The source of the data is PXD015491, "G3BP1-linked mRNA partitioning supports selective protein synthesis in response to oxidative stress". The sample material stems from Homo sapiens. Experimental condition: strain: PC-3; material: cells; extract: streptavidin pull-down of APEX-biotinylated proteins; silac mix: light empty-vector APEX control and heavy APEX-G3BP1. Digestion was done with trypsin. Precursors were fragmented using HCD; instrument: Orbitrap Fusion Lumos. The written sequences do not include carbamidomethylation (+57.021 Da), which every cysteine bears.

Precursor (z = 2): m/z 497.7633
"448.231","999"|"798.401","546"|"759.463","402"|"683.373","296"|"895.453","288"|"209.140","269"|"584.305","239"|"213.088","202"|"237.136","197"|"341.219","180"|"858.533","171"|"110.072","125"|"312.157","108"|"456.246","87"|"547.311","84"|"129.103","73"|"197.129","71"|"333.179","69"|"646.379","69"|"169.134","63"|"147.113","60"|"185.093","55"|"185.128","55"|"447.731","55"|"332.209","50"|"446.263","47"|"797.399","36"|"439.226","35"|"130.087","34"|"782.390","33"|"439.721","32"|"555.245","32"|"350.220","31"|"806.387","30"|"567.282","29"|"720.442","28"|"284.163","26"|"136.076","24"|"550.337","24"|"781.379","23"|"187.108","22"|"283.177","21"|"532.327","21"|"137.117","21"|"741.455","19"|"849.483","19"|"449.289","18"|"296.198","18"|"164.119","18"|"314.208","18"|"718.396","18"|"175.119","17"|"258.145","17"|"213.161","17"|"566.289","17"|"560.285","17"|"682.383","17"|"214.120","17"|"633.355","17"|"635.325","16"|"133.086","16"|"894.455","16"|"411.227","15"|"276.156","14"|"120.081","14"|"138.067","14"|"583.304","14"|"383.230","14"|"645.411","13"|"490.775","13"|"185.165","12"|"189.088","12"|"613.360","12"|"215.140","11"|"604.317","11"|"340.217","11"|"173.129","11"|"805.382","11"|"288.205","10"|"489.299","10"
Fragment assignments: a_2 = 169.134; int(PD-CO) = 185.093; y_1 = 185.128; b_2 = 197.129; int(PD) = 213.088; a_3 = 284.163; b_3 = 312.157; y_3 = 341.219; a_4 = 383.230; b_4 = 411.227; y_8-NH3++ = 439.721; y_8++ = 448.231; y_4 = 456.246; int(PDVQD) = 555.245; y_5-H2O = 566.289; y_5-NH3 = 567.282; y_5 = 584.305; y_6 = 683.373; y_7-NH3 = 781.379; y_7 = 798.401; y_8 = 895.453
Top candidate: VPDVQDGVR[Label:13C(6)15N(4)] (0.99)
Elemental formula: C35[13C]6H69N9[15N]4O15; Theoretical neutral mass: 993.5119 Da; Share of listed intensity explained: 57%; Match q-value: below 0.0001; Source protein: Plectin (PLEC, Q15149); Species: Homo sapiens